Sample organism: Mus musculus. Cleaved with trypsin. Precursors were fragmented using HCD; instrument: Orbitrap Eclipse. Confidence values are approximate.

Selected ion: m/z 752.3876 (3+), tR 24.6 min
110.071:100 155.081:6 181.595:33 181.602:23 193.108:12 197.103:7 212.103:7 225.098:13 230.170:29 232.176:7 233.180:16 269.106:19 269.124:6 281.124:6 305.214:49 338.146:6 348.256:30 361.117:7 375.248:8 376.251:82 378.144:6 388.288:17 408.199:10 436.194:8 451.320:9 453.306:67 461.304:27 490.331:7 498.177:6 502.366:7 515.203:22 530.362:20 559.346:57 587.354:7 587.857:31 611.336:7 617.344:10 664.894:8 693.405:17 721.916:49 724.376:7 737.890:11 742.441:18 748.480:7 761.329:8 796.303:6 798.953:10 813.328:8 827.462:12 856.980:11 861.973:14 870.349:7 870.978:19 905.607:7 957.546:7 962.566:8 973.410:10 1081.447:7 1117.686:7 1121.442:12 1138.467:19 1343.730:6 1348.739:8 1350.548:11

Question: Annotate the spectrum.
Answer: 110.071 immonium H; 155.081 internal GP; 197.103 internal SH-CO; 212.103 internal GPG; 225.098 internal SH; 269.106 internal HM; 269.124 internal GPGG; 305.214 tag ion; 348.256 a(1); 361.117 y(4)-NH3; 376.251 b(1); 378.144 y(4); 436.194 internal PGGSH; 453.306 b(3)^2; 498.177 y(5)-NH3; 502.366 internal PK[+304.2071]-CO; 515.203 y(5); 530.362 internal PK[+304.2071]; 559.346 b(5)^2; 587.857 b(6)^2; 664.894 b(8)^2; 693.405 b(9)^2; 721.916 b(10)^2; 742.441 internal PK[+304.2071]PD; 796.303 y(9)-NH3; 798.953 b(12)^2; 813.328 y(9); 827.462 b(13)^2; 861.973 b(14)-H2O^2; 870.349 y(10); 870.978 b(14)^2; 905.607 b(3); 1081.447 y(13); 1117.686 b(5); 1121.442 y(14)-NH3; 1138.467 y(14); 1350.548 y(16)

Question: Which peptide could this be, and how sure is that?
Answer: [+304.2071]-APK[+304.2071]PDGPGGGPGGSHMGGN
Probability: 99%

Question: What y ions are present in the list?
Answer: y4, y5, y9, y10, y13, y14 and y16.

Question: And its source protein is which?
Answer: RNA-binding protein FUS (Fus, P56959), residues 442 to 460; the same sequence is also encoded elsewhere (other genes: 2).